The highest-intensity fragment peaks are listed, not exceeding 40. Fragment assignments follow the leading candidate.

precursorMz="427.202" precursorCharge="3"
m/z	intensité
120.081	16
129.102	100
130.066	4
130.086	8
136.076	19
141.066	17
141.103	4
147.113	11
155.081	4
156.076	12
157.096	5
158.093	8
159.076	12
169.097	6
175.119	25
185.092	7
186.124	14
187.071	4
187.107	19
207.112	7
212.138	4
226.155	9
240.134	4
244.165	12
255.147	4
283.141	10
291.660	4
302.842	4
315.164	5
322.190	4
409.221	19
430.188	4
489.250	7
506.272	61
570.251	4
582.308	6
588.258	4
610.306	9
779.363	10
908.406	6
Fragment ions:
- y(1) +R, 175.119
- y(2) +F, 322.190
- y(3) +S, 409.221
- y(4) +P, 506.272
- y(7) +GTD, 779.363
- y(8) +E, 908.406
- b(2) +AD, 187.071
- y(1)-NH3, 158.093
- y(4)-NH3, 489.250
- a(2), 159.076
- internal GKE, 315.164
- immonium F, 120.081
Best candidate: ADGKEGTDPSFR
Confidence: very high
Modifications: none
Elemental formula: C53H82N16O21
Calculated mass: 1278.5840 Da
Backbone bonds with an ion: 7 of 11
Protein: Proteasome subunit alpha type (NFIA_066000, A1D6U2)
Location: 228-239
Neutral mass: 1278.584 Da

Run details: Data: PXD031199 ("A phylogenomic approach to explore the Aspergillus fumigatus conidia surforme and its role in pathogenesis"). Proteolysis was carried out with trypsin. Tandem mass spectra were obtained on Q Exactive HF.